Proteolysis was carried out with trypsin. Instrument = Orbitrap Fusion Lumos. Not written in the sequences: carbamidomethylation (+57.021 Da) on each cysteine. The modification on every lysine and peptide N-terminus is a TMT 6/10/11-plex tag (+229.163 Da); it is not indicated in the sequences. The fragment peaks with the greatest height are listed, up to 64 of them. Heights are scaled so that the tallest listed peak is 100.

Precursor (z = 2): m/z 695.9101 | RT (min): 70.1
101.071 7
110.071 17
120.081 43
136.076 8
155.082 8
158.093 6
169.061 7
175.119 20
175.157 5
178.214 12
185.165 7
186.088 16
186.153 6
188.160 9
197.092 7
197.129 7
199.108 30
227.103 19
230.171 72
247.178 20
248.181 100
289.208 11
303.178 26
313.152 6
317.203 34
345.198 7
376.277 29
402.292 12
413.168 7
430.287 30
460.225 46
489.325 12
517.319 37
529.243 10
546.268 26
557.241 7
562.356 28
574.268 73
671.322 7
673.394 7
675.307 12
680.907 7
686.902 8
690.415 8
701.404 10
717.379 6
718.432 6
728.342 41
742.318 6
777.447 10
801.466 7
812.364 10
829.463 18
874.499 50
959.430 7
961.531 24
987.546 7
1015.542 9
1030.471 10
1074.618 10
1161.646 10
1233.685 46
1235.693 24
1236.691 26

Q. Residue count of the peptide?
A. 8 residues.

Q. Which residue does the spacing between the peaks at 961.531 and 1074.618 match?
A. Gap of 113.087 observed, consistent with residue mass 113.084 for leucine or isoleucine (L/I).

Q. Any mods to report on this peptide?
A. The answer is no.

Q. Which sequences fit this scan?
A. SLSPSQWK
Probability: 99%

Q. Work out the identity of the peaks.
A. 230.171: tag ion, 874.499: y5, 517.319: b3, 317.203: b1, 430.287: b2, 376.277: y1, 562.356: y2, 961.531: y6, 829.463: b6, 402.292: a2, 489.325: a3, 289.208: a1, 1074.618: y7, 777.447: y4, 701.404: b5, 1015.542: b7, 686.902: precursor-H2O++, 690.415: y3, 801.466: a6, 987.546: a7, 101.071: immonium Q, 673.394: y3-NH3, 313.152: int. PSQ

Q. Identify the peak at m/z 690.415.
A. The ion y3 gives the peak at m/z 690.415; it corresponds to the last 3 residues (QWK), charge 1+.

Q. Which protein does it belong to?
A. IgG lambda chain constant region (A0A291NH33), residues 38 to 45.

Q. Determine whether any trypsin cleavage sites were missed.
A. The peptide contains none.